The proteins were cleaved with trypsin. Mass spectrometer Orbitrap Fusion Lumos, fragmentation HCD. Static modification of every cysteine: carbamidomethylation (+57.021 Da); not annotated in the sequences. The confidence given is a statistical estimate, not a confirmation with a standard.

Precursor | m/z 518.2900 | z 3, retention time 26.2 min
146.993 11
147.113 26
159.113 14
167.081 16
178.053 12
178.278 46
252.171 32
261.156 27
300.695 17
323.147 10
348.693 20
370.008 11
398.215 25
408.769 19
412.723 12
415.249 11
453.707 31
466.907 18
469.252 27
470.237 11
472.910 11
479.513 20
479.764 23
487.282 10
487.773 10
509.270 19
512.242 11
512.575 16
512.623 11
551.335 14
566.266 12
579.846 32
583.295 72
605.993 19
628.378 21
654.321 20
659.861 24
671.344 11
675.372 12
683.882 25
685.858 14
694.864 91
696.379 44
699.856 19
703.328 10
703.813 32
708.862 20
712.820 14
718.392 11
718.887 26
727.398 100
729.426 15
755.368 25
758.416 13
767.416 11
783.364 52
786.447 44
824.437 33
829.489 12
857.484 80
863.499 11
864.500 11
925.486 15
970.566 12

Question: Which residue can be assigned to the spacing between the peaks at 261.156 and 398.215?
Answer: Delta = 137.059; match: histidine (H) (residue mass 137.059).

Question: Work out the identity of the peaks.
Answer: 147.11 is y1 | 261.16 is y2 | 398.22 is y3 | 469.25 is y4 | 583.30 is y5 | 696.38 is y6 | 348.69 is y6++ | 767.42 is y7 | 824.44 is y8 | 412.72 is y8++ | 925.49 is y9 | 683.88 is y13++ | 727.40 is y14++ | 628.38 is b6 | 729.43 is b7 | 786.45 is b8 | 857.48 is b9 | 970.57 is b10 | 566.27 is y5-NH3 | 675.37 is y13-NH3++ | 718.39 is y14-H2O++ | 718.89 is y14-NH3++ | 159.11 is a2 | 829.49 is a9 | 323.15 is int(NAH)

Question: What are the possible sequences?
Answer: VSARTLTGALNAHNK (confidence 99%)